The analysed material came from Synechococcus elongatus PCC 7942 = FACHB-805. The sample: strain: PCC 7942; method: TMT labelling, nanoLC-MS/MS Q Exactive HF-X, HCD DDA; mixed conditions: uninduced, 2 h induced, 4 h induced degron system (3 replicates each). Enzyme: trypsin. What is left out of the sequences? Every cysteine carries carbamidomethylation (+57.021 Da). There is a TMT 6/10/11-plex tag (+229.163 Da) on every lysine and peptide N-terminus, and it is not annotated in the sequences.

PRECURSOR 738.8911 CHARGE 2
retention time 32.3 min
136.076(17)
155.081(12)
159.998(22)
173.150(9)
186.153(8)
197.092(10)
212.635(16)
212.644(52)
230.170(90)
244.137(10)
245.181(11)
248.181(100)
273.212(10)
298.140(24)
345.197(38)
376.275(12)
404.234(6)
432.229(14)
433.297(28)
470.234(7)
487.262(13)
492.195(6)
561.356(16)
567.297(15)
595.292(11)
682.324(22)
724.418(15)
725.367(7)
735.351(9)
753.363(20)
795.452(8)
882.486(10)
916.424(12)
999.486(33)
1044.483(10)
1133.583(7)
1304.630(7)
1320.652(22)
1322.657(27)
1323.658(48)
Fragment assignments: 230.17 is whole tag, 345.20 is b1, 433.30 is y2, 682.32 is b4, 753.36 is b5, 136.08 is imm. Y, 561.36 is y3, 567.30 is a3, 724.42 is y4, 432.23 is b2, 376.28 is y1, 916.42 is b6, 595.29 is b3, 882.49 is y6, 1044.48 is b7, 735.35 is b5-H2O, 795.45 is y5, 725.37 is a5, 404.23 is a2
Best match: DSYSAYQGK (99%)
Chemical formula: C60[13C]8H103N13[15N]2O21
Calculated monoisotopic mass: 1475.7662 Da
Mass error: +1.0 ppm
Explained intensity: 44%
Bonds covered: 8 of 8
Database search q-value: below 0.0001
Neutral mass: 1475.768 Da
Stretches of unproven order: none